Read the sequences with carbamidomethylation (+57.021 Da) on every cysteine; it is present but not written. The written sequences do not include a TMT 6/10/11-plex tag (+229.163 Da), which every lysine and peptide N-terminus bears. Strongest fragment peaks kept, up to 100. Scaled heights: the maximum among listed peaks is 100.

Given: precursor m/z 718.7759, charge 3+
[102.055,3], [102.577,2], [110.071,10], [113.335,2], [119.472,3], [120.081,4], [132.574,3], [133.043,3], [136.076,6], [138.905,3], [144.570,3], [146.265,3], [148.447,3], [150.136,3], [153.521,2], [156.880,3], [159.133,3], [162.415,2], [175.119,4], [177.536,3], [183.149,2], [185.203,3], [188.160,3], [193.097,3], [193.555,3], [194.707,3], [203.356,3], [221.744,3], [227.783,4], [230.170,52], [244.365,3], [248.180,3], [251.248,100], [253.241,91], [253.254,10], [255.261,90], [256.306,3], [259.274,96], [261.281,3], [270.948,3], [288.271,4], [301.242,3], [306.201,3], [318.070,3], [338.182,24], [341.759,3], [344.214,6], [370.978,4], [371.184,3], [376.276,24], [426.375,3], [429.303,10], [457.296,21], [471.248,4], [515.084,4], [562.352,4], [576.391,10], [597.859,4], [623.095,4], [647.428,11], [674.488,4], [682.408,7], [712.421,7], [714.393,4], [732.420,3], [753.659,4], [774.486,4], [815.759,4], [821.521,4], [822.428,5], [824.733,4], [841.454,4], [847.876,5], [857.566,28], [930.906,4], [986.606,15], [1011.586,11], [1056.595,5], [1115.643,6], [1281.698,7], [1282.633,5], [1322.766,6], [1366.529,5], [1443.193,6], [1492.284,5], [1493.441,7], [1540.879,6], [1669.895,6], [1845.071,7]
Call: GGLPQKEEPIATVK (prob. 99%)
Theoretical neutral mass: 2153.3028 Da
Error: +1.4 ppm
Share of listed intensity explained: 22%
Bond coverage: 9 of 13
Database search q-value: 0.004
Protein's organism: Mytilus galloprovincialis
Neutral mass: 2153.306 Da
Order taken from the database: G1-G2, P4-Q5, P9-I10, T12-V13
Ions assigned: 102.06 is imm(E), 230.17 is tag ion, 344.21 is b2+, 376.28 is y1+, 429.30 is a3+, 457.30 is b3+, 576.39 is y3+, 647.43 is y4+, 682.41 is b5+, 857.57 is y6+, 986.61 is y7+, 1115.64 is y8+

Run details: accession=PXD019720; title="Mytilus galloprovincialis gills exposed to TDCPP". Species: Mytilus galloprovincialis. The protease here was trypsin. Measurements were performed with LTQ Orbitrap Elite as the instrument.